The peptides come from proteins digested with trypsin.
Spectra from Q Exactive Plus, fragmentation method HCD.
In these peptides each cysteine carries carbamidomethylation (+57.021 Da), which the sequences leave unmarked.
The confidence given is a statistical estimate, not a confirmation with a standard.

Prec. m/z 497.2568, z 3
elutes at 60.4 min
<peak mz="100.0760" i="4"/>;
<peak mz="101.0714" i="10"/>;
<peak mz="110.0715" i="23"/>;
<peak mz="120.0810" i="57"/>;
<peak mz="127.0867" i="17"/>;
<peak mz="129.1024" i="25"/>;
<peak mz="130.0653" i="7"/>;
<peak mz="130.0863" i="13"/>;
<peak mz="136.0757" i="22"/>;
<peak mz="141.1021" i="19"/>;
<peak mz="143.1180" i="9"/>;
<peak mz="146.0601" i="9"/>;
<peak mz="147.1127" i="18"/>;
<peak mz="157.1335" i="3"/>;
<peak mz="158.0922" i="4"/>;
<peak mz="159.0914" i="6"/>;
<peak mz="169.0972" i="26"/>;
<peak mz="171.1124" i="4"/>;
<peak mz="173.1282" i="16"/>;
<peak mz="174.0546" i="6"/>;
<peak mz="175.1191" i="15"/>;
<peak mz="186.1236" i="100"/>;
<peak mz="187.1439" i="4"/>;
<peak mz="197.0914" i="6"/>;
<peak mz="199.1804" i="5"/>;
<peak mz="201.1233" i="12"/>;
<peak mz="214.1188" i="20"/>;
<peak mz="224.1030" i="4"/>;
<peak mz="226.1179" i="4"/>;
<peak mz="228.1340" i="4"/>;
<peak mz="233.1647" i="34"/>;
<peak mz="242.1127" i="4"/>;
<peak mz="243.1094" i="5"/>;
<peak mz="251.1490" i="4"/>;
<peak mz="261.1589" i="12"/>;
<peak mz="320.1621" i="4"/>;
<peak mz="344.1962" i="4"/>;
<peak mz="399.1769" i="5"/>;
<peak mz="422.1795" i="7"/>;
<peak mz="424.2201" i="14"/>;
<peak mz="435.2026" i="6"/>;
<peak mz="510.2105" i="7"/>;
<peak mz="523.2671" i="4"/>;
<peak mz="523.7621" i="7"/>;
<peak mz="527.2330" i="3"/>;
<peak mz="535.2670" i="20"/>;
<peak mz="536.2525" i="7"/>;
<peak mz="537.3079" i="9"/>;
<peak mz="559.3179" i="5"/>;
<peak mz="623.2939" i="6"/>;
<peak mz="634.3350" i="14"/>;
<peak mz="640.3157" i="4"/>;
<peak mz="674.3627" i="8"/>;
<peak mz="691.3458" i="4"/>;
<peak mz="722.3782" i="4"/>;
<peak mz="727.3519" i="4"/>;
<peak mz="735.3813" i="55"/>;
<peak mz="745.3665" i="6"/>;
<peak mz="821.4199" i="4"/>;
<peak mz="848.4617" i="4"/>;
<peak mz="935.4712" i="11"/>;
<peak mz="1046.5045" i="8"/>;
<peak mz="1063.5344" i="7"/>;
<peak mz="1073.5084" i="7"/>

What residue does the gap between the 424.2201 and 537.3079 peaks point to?
Observed 113.0878, residue mass 113.0841, matched to leucine or isoleucine (L/I).

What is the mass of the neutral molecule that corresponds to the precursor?
1488.749 Da, found by subtracting 1.00728 from the m/z and multiplying the difference by 3.

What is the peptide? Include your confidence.
NVNVQNFHISW[Trp->Kynurenin]K, 90%

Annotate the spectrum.
101.07 [Q immonium] | 110.07 [H immonium] | 120.08 [F immonium] | 129.10 [y1-H2O] | 130.09 [y1-NH3] | 147.11 [y1] | 159.09 [W immonium] | 169.10 [y2^2] | 173.13 [int(IS-CO)] | 186.12 [a2] | 197.09 [b2-NH3] | 201.12 [int(IS)] | 214.12 [b2] | 228.13 [int(VQ)] | 243.11 [int(QN)] | 251.15 [int(HI)] | 320.16 [y2-NH3] | 399.18 [int(NFH)] | 424.22 [y3] | 523.27 [y8-H2O^2] | 523.76 [y8-NH3^2] | 527.23 [int(QNFH)] | 537.31 [y4] | 674.36 [y5] | 935.47 [y7] | 1046.50 [y8-NH3] | 1063.53 [y8]

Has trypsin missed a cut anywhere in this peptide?
No missed sites.

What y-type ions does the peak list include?
y1, y2, y3, y4, y5, y7 and y8.

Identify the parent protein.
Alpha-actinin-4 (ACTN4, O43707), residues 182 to 193.

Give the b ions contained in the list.
b2.